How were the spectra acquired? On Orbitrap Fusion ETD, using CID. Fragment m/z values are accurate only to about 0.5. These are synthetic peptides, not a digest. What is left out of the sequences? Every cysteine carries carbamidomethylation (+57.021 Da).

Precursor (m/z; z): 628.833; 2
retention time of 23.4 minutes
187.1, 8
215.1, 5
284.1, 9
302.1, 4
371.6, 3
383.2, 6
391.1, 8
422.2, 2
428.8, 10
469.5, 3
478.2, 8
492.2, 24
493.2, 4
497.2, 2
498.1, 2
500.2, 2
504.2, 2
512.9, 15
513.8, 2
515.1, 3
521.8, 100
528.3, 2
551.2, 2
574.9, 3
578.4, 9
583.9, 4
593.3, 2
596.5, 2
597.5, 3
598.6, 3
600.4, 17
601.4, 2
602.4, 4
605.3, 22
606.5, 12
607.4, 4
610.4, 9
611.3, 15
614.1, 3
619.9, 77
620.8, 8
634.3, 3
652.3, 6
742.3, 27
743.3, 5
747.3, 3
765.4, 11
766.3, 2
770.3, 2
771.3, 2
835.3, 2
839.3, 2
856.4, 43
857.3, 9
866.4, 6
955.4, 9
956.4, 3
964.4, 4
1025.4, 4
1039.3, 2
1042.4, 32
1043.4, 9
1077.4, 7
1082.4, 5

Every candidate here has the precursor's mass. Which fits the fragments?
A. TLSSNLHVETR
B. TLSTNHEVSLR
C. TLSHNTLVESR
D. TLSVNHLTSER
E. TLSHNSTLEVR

Option D, TLSVNHLTSER. Matched ions (b and y): 9 for A, 8 for B, 11 for C, 20 for D and 10 for E.

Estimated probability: 99%
Annotation:
ion	m/z
y3+ +SER	391.1
y4+ +T	492.2
y5+ +L	605.3
y6+ +H	742.3
y6++	371.6
y7+ +N	856.4
y7++	428.8
y8+ +V	955.4
y8++	478.2
y9+ +S	1042.4
y9++	521.8
y10++ +L	578.4
b2+ +TL	215.1
b3+ +S	302.1
b5+ +VN	515.1
b6+ +H	652.3
b7+ +L	765.4
b8+ +T	866.4
b10+ +SE	1082.4
y7-NH3+	839.3
y9-NH3+	1025.4
y9-H2O++	512.9
b3-H2O+	284.1
b4-H2O+	383.2
b5-H2O+	497.2
b6-H2O+	634.3
b7-H2O+	747.3
a2+	187.1
precursor-H2O++	619.9
y4+ 13C	493.2
y6+ 13C	743.3
b7+ 13C	766.3
y7+ 13C	857.3
y8+ 13C	956.4
y9+ 13C	1043.4